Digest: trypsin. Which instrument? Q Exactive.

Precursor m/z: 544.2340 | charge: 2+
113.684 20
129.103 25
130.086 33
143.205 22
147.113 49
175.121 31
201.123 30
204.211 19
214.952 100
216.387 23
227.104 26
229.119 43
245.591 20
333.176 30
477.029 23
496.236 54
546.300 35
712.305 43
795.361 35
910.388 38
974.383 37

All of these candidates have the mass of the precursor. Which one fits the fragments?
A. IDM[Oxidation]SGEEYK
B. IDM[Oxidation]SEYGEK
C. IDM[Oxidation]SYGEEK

B, peptide IDM[Oxidation]SEYGEK. Matched fragment ions of the b and y series: 4 for A, 6 for B and 4 for C.

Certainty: 0.99
Annotated peaks:
- 147.11: y1
- 333.18: y3
- 496.24: y4
- 712.31: y6
- 974.38: y8
- 229.12: b2
- 129.10: y1-H2O
- 130.09: y1-NH3
- 201.12: a2